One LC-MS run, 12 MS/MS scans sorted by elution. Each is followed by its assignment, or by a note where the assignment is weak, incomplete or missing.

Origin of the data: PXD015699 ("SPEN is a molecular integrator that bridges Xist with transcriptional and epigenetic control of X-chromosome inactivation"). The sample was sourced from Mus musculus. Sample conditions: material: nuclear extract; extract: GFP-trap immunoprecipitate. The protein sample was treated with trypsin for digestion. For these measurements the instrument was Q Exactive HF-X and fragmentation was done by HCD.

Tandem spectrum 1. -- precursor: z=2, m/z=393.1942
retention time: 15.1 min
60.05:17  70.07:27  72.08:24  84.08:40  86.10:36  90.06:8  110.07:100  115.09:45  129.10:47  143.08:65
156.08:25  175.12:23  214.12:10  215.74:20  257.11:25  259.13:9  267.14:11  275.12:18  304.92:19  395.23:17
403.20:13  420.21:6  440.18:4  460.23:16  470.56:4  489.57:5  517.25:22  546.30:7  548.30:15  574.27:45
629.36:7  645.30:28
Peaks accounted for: -
ID: none found

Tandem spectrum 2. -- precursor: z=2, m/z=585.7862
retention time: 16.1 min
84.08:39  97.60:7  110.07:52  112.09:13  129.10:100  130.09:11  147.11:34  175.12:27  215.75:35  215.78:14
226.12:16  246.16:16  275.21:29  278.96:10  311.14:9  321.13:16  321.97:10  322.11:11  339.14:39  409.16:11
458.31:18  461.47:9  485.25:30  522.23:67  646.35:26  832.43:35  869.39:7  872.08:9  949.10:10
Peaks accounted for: 147.11 y_1 +K, 275.21 y_2 +K, 646.35 y_6, 832.43 y_7 +W, 485.25 y_8++ +H, 339.14 b_3 +SNH, 129.10 y_1-H2O, 130.09 y_1-NH3, 321.13 b_3-H2O, 322.11 b_3-NH3, 84.08 imm(K-NH3), 110.07 imm(H)
ID: SNHWGEANKK
Confidence in the match: 95%
Could also be: -

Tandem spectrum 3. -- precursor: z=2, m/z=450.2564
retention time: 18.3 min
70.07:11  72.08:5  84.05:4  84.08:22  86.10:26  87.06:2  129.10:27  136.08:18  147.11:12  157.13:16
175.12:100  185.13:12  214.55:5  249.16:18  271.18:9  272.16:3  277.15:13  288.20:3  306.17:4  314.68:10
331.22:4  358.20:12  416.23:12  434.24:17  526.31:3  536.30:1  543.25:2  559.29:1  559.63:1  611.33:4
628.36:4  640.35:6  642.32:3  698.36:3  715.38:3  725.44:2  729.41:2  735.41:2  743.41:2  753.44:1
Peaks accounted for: 175.12 y_1 +R, 331.22 y_2 +R, 628.36 y_5 +PAE, 314.68 y_5++, 715.38 y_6 +S, 358.20 y_6++, 185.13 b_2 +AL, 272.16 b_3 +S, 611.33 y_5-NH3, 306.17 y_5-NH3++, 698.36 y_6-NH3, 157.13 a_2, 70.07 imm(P), 84.05 imm(E-H2O), 86.10 imm(L/I)
ID: ALSPAERR
Confidence in the match: 35%
Could also be: -

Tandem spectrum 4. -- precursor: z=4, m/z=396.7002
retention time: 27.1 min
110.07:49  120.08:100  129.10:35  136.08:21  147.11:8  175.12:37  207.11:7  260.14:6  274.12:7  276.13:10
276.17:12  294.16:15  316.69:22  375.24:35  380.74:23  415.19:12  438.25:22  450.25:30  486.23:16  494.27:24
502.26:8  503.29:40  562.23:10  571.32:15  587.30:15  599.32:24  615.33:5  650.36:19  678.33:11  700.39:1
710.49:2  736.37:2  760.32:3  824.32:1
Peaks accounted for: -
ID: unidentified

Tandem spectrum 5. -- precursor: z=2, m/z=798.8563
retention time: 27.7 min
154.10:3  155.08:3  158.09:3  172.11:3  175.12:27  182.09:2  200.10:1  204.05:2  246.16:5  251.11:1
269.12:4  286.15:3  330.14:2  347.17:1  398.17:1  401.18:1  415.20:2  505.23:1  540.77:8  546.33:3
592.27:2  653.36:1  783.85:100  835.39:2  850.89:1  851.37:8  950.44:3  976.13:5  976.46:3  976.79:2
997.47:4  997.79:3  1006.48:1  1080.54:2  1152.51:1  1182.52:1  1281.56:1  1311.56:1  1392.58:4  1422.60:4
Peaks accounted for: -
ID: no confident match

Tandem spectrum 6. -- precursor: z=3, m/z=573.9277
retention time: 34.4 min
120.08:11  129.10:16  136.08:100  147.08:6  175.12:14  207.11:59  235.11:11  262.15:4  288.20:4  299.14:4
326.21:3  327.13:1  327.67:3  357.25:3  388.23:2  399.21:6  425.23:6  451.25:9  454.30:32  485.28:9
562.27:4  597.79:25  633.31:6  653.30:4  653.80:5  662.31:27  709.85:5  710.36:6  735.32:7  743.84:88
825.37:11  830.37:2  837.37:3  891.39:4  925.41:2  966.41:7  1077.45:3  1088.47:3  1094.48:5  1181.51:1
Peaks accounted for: -
ID: unidentified

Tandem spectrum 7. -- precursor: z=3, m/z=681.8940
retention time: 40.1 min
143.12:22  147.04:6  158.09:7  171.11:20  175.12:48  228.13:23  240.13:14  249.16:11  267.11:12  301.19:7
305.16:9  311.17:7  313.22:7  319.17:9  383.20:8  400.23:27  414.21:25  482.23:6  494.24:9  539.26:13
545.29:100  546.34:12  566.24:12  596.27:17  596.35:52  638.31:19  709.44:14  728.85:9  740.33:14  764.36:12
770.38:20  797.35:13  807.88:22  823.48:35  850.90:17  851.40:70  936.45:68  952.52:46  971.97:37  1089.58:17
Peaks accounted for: -
ID: none found

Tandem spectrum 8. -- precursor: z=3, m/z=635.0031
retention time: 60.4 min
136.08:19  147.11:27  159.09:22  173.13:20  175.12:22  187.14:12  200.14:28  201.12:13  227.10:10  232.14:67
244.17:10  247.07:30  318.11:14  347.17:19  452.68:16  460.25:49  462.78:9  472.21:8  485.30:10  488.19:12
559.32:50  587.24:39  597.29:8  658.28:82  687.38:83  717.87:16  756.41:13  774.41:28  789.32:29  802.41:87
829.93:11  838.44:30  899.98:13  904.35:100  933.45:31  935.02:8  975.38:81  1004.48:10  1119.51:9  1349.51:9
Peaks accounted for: 175.12 y_1 +R, 597.29 y_9++, 717.87 y_11++ +QL, 774.41 y_12++ +L, 838.44 y_13++ +Q, 829.93 y_13-NH3++, 200.14 a_2
ID: NLQLQLFMAQQEQRR
Confidence in the match: 90%
Could also be: -

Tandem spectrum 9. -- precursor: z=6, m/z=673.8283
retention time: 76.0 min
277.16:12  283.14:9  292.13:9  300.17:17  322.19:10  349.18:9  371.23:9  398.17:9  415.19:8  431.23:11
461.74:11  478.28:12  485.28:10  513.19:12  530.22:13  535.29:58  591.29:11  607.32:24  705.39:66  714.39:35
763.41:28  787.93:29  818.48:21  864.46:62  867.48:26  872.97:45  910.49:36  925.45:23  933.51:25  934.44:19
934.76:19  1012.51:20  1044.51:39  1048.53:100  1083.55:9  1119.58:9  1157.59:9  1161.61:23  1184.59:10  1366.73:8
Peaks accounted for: -
ID: unidentified

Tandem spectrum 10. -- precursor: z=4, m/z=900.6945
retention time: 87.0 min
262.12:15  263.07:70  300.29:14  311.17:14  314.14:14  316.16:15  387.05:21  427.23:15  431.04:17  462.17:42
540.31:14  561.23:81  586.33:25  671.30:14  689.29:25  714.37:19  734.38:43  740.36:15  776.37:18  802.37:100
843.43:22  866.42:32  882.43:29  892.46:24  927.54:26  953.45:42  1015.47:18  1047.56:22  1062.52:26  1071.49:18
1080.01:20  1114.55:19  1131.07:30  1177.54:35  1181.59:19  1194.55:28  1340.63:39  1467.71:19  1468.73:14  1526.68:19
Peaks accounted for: -
ID: not identified
Seems to contain ions of: SPETQQMLQMWYDLDEESRWK [z=3] - 314.14 b_3, 671.30 b_6, 1062.52 y_8, 1177.54 y_9, 1526.68 y_11

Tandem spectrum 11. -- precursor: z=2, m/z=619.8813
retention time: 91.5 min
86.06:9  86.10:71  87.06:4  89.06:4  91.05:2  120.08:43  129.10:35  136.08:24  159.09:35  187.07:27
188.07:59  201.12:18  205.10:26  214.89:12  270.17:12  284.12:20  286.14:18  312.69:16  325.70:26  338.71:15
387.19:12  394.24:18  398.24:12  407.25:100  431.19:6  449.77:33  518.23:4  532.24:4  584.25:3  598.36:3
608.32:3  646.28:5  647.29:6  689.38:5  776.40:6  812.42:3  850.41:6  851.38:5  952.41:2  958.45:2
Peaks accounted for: -
ID: no confident match

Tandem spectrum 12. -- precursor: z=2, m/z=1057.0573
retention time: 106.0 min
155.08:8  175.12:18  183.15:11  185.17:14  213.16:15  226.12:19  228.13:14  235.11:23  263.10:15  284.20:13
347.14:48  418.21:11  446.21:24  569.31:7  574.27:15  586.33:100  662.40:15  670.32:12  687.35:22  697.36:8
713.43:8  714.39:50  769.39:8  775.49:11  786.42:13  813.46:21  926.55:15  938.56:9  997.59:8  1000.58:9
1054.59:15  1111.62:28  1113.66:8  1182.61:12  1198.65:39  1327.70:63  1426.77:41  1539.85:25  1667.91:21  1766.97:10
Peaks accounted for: -
ID: unknown